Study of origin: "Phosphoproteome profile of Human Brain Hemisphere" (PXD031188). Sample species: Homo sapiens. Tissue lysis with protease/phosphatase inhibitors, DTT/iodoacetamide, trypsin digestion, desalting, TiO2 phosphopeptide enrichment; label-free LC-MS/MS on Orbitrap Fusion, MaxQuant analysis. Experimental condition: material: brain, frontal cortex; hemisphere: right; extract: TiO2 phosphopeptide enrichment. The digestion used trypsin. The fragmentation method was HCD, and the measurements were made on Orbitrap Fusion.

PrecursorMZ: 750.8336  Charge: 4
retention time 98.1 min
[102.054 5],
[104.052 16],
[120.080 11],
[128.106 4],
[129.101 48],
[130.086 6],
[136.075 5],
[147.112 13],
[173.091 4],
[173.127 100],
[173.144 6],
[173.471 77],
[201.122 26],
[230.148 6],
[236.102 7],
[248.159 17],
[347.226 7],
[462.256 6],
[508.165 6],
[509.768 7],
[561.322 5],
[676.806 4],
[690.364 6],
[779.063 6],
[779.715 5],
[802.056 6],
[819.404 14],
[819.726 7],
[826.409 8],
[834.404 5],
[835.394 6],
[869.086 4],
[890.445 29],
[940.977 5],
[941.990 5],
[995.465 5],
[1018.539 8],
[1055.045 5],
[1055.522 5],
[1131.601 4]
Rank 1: SLMS[+79.9663]S[+79.9663]PEDLTKDFEELKAEEVDVTK (90%); alternatively SLMSS[+79.9663]PEDLT[+79.9663]KDFEELKAEEVDVTK (5%)
Localization is not certain.
Error: +1.4 ppm
Source protein: Microtubule-associated protein 1B (MAP1B, P46821)
Location: 828-852
Measured neutral mass: 2999.305 Da
What each peak is for the first candidate:
[102.054 5] imm(E),
[104.052 16] imm(M),
[120.080 11] imm(F),
[128.106 4] ?,
[129.101 48] y(1)-18,
[130.086 6] y(1)-17,
[136.075 5] ?,
[147.112 13] y(1),
[173.091 4] ?,
[173.127 100] a(2),
[173.144 6] ?,
[173.471 77] ?,
[201.122 26] b(2),
[230.148 6] y(2)-18,
[236.102 7] ?,
[248.159 17] y(2),
[347.226 7] y(3),
[462.256 6] y(4),
[508.165 6] ?,
[509.768 7] y(9)(2+),
[561.322 5] y(5),
[676.806 4] ?,
[690.364 6] y(6),
[779.063 6] y(20)(3+),
[779.715 5] ?,
[802.056 6] ?,
[819.404 14] y(7),
[819.726 7] ?,
[826.409 8] y(14)(2+),
[834.404 5] ?,
[835.394 6] ?,
[869.086 4] ?,
[890.445 29] y(8),
[940.977 5] y(16)(2+),
[941.990 5] ?,
[995.465 5] ?,
[1018.539 8] y(9),
[1055.045 5] ?,
[1055.522 5] ?,
[1131.601 4] ?